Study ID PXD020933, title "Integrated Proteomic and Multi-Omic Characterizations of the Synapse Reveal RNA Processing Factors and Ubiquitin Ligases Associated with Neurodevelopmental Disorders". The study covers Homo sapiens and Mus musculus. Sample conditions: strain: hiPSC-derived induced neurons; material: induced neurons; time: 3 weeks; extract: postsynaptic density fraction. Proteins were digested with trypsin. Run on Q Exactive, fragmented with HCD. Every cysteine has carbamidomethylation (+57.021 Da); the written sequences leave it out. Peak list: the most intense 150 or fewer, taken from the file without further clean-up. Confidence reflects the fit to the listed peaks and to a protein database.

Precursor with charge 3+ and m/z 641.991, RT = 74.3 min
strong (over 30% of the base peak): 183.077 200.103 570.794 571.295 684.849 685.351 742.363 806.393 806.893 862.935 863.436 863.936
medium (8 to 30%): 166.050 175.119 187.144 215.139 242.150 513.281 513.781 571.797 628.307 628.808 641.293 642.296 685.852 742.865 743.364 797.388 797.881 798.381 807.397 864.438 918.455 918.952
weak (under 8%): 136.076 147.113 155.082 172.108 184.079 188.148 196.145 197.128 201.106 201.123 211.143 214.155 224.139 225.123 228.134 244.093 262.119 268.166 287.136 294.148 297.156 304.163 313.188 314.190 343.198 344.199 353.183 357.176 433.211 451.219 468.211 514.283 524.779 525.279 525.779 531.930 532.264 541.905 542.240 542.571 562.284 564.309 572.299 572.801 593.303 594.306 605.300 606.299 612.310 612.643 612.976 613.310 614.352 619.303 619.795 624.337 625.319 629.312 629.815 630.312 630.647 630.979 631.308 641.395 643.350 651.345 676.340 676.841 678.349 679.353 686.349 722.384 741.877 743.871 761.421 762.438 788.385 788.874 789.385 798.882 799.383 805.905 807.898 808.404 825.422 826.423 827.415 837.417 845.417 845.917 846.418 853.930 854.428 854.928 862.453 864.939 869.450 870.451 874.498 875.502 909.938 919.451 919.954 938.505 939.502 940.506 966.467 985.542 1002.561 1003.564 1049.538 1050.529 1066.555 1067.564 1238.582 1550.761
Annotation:
175.119 → y1
304.163 → y2
564.309 → y4
651.345 → y5
722.384 → y6
869.450 → y7
513.281 → y8^2+
570.794 → y9^2+
628.307 → y10^2+
684.849 → y11^2+
742.363 → y12^2+
806.393 → y13^2+
862.935 → y14^2+
200.103 → b2
313.188 → b3
287.136 → y2-NH3
353.183 → y6-NH3^2+
562.284 → y9-NH3^2+
1238.582 → y10-NH3
619.303 → y10-H2O^2+
619.795 → y10-NH3^2+
676.340 → y11-NH3^2+
797.388 → y13-H2O^2+
797.881 → y13-NH3^2+
853.930 → y14-H2O^2+
918.455 → y15-NH3^2+
183.077 → b2-NH3
172.108 → a2
214.155 → internal-QL-CO
242.150 → internal-QL
244.093 → internal-QD
357.176 → internal-LQD
184.079 → b2-NH3 iso1
201.106 → b2 iso1
314.190 → b3 iso1
513.781 → y8^2+ iso1
514.283 → y8^2+ iso2
571.295 → y9^2+ iso1
571.797 → y9^2+ iso2
572.299 → y9^2+ iso3
628.808 → y10^2+ iso1
629.312 → y10^2+ iso2
629.815 → y10^2+ iso3
676.841 → y11-NH3^2+ iso1
685.351 → y11^2+ iso1
685.852 → y11^2+ iso2
686.349 → y11^2+ iso3
742.865 → y12^2+ iso1
743.364 → y12^2+ iso2
743.871 → y12^2+ iso3
798.381 → y13-NH3^2+ iso1
798.882 → y13-NH3^2+ iso2
799.383 → y13-NH3^2+ iso3
806.893 → y13^2+ iso1
807.397 → y13^2+ iso2
807.898 → y13^2+ iso3
854.428 → y14-H2O^2+ iso1
854.928 → y14-H2O^2+ iso2
863.436 → y14^2+ iso1
863.936 → y14^2+ iso2
864.438 → y14^2+ iso3
870.451 → y7 iso1
918.952 → y15-NH3^2+ iso1
919.451 → y15-NH3^2+ iso2
919.954 → y15-NH3^2+ iso3
Leading candidate: AQLQDLN[Deamidated]DRFASFIER [very strong, 99%]
Bonds covered: 13 of 15; Precursor neutral mass: 1922.951 Da